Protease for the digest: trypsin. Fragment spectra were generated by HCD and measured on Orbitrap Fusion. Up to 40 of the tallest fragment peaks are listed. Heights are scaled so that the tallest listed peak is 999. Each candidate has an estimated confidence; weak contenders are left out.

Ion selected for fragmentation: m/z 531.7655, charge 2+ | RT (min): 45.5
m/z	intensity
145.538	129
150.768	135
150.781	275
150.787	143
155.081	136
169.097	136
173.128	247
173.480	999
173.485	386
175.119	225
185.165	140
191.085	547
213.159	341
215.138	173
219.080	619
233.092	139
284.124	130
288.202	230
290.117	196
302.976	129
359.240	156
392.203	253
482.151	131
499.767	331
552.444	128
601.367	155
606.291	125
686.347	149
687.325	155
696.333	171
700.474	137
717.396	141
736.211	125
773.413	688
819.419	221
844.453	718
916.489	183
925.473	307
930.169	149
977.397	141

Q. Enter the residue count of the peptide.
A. 10 residues.

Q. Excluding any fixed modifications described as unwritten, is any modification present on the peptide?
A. Yes, oxidation on M1.

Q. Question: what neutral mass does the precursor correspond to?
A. First m/z − 1.00728, then × 2: 1061.516 Da.

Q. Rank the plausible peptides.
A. M(+15.99)AAGDEILAR - 98%

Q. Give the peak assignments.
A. 155.081 [b2-CH4SO], 175.119 [y1], 191.085 [a2], 219.080 [b2], 290.117 [b3], 359.240 [y3], 499.767 [p-CH4SO^2], 601.367 [y5], 773.413 [y7], 844.453 [y8]

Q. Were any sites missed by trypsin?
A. There are none.

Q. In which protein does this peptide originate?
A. Fumarylacetoacetase-like C-terminal domain-containing protein (CHLRE_12g549450v5, A0A2K3D692), residues 178 to 187.